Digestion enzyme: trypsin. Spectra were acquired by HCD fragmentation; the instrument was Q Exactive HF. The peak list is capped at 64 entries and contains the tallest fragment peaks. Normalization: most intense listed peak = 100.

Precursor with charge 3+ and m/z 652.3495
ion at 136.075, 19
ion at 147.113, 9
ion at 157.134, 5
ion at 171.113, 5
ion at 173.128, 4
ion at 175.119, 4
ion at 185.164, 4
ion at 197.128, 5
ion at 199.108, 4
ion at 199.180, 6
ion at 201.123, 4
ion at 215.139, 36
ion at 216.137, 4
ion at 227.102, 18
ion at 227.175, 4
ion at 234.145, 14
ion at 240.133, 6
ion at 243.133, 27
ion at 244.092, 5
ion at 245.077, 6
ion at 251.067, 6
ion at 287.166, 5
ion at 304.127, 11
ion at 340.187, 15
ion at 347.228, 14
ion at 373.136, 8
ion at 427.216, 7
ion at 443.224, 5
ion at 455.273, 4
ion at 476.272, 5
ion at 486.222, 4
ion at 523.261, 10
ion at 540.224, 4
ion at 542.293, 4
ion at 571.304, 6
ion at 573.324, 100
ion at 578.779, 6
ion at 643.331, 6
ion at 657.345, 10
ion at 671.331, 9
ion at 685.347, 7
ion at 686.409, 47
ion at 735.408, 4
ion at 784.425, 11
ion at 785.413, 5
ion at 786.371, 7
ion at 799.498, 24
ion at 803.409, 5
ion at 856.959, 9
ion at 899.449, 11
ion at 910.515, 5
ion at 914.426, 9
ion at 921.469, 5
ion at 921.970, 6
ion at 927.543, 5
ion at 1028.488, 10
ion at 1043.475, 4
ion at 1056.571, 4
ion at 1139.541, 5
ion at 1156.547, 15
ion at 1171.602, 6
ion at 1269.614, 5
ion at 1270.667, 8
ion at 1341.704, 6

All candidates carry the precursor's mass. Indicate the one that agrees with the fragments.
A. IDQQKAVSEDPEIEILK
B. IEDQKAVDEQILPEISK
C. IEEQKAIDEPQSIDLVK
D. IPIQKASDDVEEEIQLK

B fits best. Matched b and y fragment ions: 2 for A, 24 for B, 4 for C and 2 for D.

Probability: 99%
Matched peaks:
| m/z | ion |
|---|---|
| 147.113 | y1 |
| 171.113 | int AV |
| 173.128 | int IS-CO |
| 199.108 | int PE-CO |
| 199.180 | int IL-CO |
| 201.123 | int IS |
| 215.139 | a2 |
| 216.137 | y2-H2O |
| 227.102 | int PE |
| 227.175 | int IL |
| 234.145 | y2 |
| 243.133 | b2 |
| 244.092 | int DQ |
| 245.077 | int ED |
| 287.166 | y5^2+ |
| 340.187 | int LPE |
| 347.228 | y3 |
| 373.136 | int EDQ |
| 427.216 | int PEIS |
| 443.224 | int DQKA |
| 455.273 | y8-H2O^2+ |
| 476.272 | y4 |
| 486.222 | b4 |
| 573.324 | y5 |
| 578.779 | b10^2+ |
| 685.347 | b6 |
| 686.409 | y6 |
| 735.408 | y13^2+ |
| 784.425 | b7 |
| 799.498 | y7 |
| 856.959 | y15^2+ |
| 899.449 | b8 |
| 910.515 | y8-NH3 |
| 921.469 | y16^2+ |
| 921.970 | y16^2+ iso1 |
| 927.543 | y8 |
| 1028.488 | b9 |
| 1139.541 | b10-NH3 |
| 1156.547 | b10 |
| 1171.602 | y10 |
| 1269.614 | b11 |
| 1270.667 | y11 |
| 1341.704 | y12 |